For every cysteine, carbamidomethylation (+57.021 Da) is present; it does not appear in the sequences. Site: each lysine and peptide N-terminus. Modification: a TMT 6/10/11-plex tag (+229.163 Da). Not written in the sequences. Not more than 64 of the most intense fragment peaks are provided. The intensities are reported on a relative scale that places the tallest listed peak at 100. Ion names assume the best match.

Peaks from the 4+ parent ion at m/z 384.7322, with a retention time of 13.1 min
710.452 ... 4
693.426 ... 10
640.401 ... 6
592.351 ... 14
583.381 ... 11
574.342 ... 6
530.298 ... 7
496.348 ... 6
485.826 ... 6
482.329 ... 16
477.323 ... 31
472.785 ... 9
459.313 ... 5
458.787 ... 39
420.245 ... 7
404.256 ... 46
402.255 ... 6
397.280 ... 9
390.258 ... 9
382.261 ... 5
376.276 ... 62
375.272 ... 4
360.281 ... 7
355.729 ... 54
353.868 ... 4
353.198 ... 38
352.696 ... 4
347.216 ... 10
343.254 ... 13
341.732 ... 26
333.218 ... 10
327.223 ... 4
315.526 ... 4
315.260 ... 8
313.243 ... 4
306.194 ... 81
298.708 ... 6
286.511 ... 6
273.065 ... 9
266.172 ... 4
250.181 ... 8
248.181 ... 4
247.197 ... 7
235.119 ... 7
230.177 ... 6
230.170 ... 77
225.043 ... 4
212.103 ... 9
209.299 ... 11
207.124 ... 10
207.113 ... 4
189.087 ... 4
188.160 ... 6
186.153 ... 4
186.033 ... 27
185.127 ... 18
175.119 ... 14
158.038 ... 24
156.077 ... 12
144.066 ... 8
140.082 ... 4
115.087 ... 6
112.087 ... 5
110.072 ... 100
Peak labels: y1 at 376.276 | y2 at 477.323 | y3 at 592.351 | b1 at 343.254 | b2++ at 250.181 | b3++ at 298.708 | b4 at 710.452 | b4++ at 355.729 | b5++ at 404.256 | b6++ at 472.785 | b6+++ at 315.526 | b7++ at 530.298 | b7+++ at 353.868 | y2-H2O at 459.313 | y3-H2O at 574.342 | b2-NH3 at 482.329 | b4-NH3 at 693.426 | b4-NH3++ at 347.216 | a1 at 315.260 | internal PH-CO at 207.124 | internal PN at 212.103 | internal PH at 235.119 | H immonium at 110.072 | R-NH3 immonium at 112.087 | tag ion at 230.170
First choice: IRPNPHDTK - 0.99
Formula: C62[13C]8H116N18[15N]2O18; Theoretical neutral mass: 1534.8986 Da; Error: +0.7 ppm; Backbone bonds with an ion: 8 of 8; From protein: DNA excision repair protein ERCC-5 (ERCC5, P28715); Residues: 905-913; Measured neutral mass: 1534.900 Da; Residues whose order the peaks leave open: none

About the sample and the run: Organism of origin: Homo sapiens. Conditions of this sample: run type: fraction series; material: cells; fraction: 7. The enzyme used for digestion was trypsin. The mass spectrometer used was Q Exactive HF, with HCD as the fragmentation method.